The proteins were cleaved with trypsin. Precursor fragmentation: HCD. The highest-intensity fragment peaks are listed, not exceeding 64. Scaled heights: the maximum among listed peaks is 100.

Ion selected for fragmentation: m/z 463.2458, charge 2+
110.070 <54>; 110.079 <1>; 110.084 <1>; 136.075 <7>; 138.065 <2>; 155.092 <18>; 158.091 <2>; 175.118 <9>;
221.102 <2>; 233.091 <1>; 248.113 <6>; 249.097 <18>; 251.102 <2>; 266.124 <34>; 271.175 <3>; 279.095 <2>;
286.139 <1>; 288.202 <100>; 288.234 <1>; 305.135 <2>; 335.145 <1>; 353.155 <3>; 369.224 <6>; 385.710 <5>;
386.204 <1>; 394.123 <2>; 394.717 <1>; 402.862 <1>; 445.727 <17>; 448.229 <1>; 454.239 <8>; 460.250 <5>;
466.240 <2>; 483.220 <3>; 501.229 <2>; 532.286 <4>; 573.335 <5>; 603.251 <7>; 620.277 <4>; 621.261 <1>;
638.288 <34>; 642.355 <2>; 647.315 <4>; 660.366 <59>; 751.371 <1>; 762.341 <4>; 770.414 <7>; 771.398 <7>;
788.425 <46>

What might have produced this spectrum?
HQSLGDLR (near certain)

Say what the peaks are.
110.070	Imm-H
158.091	y1-NH3
175.118	y1
248.113	b2-H2O
249.097	b2-NH3
266.124	b2
271.175	y2-NH3
286.139	int. LGD
288.202	y2
335.145	b3-H2O
353.155	b3
385.710	y7-H2O(2+)
386.204	y3-NH3
394.717	y7(2+)
448.229	b4-H2O
454.239	p-H2O(2+)
460.250	y4
466.240	b4
573.335	y5
620.277	b6-H2O
621.261	b6-NH3
638.288	b6
642.355	y6-H2O
660.366	y6
751.371	b7
770.414	y7-H2O
771.398	y7-NH3
788.425	y7

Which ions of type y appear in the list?
y1, y2, y4, y5, y6 and y7.